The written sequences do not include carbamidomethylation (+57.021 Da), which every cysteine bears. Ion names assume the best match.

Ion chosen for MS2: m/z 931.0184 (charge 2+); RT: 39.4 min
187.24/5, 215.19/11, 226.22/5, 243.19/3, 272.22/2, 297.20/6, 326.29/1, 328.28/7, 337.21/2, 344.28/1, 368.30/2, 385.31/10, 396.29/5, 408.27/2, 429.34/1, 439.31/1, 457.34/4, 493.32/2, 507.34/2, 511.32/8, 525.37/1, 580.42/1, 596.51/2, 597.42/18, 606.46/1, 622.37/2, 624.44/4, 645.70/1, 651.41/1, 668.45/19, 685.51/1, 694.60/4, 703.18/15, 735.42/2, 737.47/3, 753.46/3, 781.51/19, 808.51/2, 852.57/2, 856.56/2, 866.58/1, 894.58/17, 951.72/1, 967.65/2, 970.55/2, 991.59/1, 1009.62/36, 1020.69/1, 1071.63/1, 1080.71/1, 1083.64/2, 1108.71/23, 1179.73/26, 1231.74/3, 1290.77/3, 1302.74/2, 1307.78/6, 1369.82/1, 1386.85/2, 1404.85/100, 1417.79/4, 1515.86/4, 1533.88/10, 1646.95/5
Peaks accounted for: 1404.85 is y13; 1009.62 is y9; 1179.73 is y11; 1108.71 is y10; 781.51 is y7; 668.45 is y6; 597.42 is y5; 894.58 is y8; 703.18 is y13++; 215.19 is b2; 1533.88 is y14; 385.31 is y3; 328.28 is b3; 1307.78 is y12; 187.24 is a2; 1646.95 is y15; 1515.86 is y14-H2O; 457.34 is b4; 1290.77 is y12-NH3; 753.46 is b7; 272.22 is y2; 368.30 is y3-NH3; 1386.85 is y13-H2O; 735.42 is b7-H2O; 852.57 is b8; 439.31 is b4-H2O; 991.59 is y9-H2O
Assignment: TLLEPQAVDIIAPDLPR 0.90
Formula: C84H141N21O26
Precursor error: -7.2 ppm
Explained intensity: 81%
Observed mass: 1860.022 Da
Residues the ladder does not order: T1-L2, P13-D14, P16-R17

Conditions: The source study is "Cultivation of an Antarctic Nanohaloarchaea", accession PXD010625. The sample: run type: fraction series; organism: Candidatus Nanohaloarchaeum antarcticus with Halorubrum lacusprofundi (enrichment co-culture); material: cells (whole cell protein extract); extract: SDS-PAGE gel slice, in-gel trypsin digest; fraction: gel slice 52-95 kDa. The proteins underwent trypsin digestion. The spectra were recorded on Orbitrap Fusion Lumos. Fragment m/z values are accurate only to about 0.5.